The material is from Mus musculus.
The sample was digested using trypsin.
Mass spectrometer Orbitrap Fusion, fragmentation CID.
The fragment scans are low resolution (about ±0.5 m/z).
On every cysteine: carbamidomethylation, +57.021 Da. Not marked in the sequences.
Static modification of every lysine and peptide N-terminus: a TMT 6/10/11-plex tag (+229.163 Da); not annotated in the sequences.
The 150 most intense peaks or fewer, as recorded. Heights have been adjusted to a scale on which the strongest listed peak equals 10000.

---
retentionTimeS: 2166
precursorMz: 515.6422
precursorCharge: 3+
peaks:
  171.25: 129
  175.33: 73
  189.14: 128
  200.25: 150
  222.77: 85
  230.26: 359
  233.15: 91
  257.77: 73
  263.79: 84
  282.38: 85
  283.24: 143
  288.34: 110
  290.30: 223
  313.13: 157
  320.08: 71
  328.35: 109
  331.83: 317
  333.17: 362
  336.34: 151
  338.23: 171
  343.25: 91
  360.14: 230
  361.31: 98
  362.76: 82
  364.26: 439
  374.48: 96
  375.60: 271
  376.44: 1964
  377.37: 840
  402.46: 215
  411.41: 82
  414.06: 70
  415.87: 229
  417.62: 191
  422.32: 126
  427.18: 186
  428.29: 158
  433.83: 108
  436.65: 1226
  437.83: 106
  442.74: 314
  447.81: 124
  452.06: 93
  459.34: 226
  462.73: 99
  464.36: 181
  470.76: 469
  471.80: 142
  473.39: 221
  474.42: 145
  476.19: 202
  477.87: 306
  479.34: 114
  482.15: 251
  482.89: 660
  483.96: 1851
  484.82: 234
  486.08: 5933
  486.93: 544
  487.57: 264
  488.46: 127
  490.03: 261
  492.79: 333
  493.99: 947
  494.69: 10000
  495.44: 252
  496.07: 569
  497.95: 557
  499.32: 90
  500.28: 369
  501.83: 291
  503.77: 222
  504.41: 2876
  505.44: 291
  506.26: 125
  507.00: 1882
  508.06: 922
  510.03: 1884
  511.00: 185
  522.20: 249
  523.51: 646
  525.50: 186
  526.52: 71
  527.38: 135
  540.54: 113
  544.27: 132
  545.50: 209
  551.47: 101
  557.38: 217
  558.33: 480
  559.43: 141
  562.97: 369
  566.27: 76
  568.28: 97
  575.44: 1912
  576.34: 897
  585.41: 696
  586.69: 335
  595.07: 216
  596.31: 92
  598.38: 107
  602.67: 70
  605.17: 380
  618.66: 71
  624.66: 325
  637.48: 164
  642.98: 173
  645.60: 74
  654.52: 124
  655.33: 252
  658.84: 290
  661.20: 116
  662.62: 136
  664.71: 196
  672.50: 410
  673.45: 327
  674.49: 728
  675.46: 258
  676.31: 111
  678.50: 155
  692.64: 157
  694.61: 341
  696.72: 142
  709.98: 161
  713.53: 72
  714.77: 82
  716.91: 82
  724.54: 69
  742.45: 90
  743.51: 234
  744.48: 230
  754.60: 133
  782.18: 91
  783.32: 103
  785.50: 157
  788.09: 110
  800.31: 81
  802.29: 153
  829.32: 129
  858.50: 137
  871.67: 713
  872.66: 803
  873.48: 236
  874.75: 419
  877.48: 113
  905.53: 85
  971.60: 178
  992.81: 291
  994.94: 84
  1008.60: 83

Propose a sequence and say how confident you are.
* NLSQAQVAQK [99%]

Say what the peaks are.
y1 at 376.44; b6++ at 436.65; b7++ at 486.08; y2 at 504.41; y2 isotope at 505.44; prec-H2O+++ at 510.03; y3-H2O at 557.38; y3 at 575.44; y3 isotope at 576.34; b9++ at 585.41; b4 at 672.50; y4 at 674.49; y4 isotope at 675.46; b5 at 743.51; b6 at 871.67

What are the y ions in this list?
y1, y2, y3 and y4.

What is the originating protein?
Nondiscriminating glutamyl-tRNA synthetase EARS2, mitochondrial (Ears2, Q9CXJ1), residues 169 to 178.